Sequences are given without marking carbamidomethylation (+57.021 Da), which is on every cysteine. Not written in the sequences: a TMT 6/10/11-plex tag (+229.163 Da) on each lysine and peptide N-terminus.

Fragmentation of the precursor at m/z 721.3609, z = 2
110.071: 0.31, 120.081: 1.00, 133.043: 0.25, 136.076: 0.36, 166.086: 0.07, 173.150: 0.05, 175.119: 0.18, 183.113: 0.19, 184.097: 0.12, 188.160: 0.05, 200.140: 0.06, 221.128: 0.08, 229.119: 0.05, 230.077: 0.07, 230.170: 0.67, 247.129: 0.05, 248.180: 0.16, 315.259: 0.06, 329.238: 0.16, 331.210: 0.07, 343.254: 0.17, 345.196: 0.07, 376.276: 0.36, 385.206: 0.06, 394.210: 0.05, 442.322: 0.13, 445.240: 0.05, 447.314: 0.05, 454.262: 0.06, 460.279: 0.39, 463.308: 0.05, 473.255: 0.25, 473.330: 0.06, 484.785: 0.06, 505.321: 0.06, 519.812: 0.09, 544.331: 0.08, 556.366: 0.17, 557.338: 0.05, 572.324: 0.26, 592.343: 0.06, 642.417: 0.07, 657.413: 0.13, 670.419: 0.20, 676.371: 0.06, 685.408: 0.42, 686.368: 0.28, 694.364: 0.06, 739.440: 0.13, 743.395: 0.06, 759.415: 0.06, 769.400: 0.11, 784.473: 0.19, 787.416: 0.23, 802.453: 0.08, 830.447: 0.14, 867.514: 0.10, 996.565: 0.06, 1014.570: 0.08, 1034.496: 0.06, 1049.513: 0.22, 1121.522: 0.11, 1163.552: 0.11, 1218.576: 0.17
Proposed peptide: DQVNTFDNIF (secure)
Modified residues: only the fixed ones
Formula: C62[13C]4H97N14[15N]O21
Monoisotopic mass: 1440.7088 Da
Precursor mass error: -1.1 ppm
Matched intensity: 35%
Organism: Homo sapiens
Residues the ladder does not order: F6-D7
Matched peaks: {"166.086": "y1", "345.196": "b1", "473.255": "b2", "572.324": "b3", "686.368": "b4", "787.416": "b5", "1049.513": "b7", "1163.552": "b8", "769.400": "b5-H2O", "544.331": "a3", "759.415": "a5", "120.081": "imm F", "230.170": "intact tag"}

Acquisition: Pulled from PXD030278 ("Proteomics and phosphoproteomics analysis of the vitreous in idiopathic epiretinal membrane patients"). Origin (species): Homo sapiens. Conditions of this sample: material: vitreous humor. The protease here was trypsin. Spectra were acquired by HCD fragmentation; the instrument was Orbitrap Exploris 480.